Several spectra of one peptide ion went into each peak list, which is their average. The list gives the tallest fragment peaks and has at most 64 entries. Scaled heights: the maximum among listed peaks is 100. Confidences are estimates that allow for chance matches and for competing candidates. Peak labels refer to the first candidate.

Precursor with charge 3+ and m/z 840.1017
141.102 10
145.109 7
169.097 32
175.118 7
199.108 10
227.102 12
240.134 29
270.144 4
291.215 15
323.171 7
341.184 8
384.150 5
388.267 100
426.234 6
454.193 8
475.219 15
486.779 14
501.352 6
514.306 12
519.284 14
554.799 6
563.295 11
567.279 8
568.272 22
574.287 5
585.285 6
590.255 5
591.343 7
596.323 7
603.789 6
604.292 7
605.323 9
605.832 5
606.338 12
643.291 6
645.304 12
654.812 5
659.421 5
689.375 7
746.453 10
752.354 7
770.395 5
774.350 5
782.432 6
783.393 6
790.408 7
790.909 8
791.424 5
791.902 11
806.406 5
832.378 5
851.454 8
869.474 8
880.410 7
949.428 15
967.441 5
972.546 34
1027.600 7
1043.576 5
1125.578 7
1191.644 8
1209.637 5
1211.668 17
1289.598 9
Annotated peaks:
291.215 → y1 +K(itraq4)
388.267 → y2 +P
501.352 → y3 +I
659.421 → y5 +GT
746.453 → y6 +S
972.546 → y8 +PE
486.779 → y8²⁺
1043.576 → y9 +A
1211.668 → y11 +PA
606.338 → y11²⁺
752.354 → b6
880.410 → b8 +GA
967.441 → b9 +S
568.272 → b11²⁺ +PA
603.789 → b12²⁺ +A
782.432 → b8-H3PO4
869.474 → b9-H3PO4
949.428 → b9-H2O
475.219 → b9-H2O²⁺
519.284 → b11-H3PO4²⁺
554.799 → b12-H3PO4²⁺
1209.637 → b13-H3PO4
1289.598 → b13-H2O
605.323 → b13-H3PO4²⁺
645.304 → b13-H2O²⁺
689.375 → b15-H3PO4²⁺
141.102 → internal-PA-CO
169.097 → internal-PA
199.108 → internal-TP
227.102 → internal-PE
240.134 → internal-PAA
270.144 → internal-ATP
341.184 → internal-PAAT
585.285 → internal-PESGTI
145.109 → whole tag
604.292 → b12²⁺+i
605.832 → b13-H3PO4²⁺+i
Ranked matches:
1. (itraq4)-RAAS(ph)AAGASPAATPAAPESGTIPK(itraq4) (80%)
2. (itraq4)-RAASAAGAS(ph)PAATPAAPESGTIPK(itraq4) (15%)
The peaks do not settle the modification site.
Protein's organism: Mus musculus

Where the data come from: Sample organism: Mus musculus. Fragmentation was carried out by HCD.